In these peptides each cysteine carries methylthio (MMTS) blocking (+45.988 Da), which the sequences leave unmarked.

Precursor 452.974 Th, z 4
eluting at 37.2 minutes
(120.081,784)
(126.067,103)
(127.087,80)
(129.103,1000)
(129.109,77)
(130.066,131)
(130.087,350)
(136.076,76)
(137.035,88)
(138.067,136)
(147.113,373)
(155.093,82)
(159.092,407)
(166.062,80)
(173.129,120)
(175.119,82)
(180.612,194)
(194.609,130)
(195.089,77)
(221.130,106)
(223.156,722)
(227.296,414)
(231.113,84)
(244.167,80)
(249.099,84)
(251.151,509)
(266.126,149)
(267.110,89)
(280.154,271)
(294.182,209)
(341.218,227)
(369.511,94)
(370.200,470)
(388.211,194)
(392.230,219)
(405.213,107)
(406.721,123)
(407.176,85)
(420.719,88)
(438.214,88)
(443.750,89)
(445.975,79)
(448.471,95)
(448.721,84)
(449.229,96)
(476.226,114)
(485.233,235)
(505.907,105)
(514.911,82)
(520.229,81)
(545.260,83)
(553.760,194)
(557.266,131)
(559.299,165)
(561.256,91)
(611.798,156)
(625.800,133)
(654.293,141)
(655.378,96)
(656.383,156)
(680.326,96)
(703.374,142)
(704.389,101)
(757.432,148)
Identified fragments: {"immonium F": 120.081, "y1-H2O+": 129.103, "y1-NH3+": 130.087, "y1+": 147.113, "immonium W": 159.092, "b3++": 194.609, "int(HG)": 195.089, "a2+": 223.156, "int(EH-H2O)": 249.099, "b2+": 251.151, "int(HQ)": 266.126, "int(EH)": 267.110, "y4++": 280.154, "y2+": 294.182, "y9+++": 369.511, "b3-H2O+": 370.200, "b3+": 388.211, "y3-NH3+": 405.213, "b6++": 420.719, "precursor-H2O++++": 448.471, "precursor-NH3++++": 448.721, "b7++": 449.229, "y8-H2O++": 476.226, "y8++": 485.233, "b12+++": 505.907, "y9++": 553.760, "b9++": 557.266, "y4+": 559.299, "b10++": 625.800, "b5+": 703.374}
Putative peptide: HIHIW(ox)HGSEHHQFK - more likely than not, 70%

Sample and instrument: The sample under study is from Arabidopsis thaliana. Enzyme: trypsin. Instrument = Orbitrap Exploris 480; fragmentation = HCD.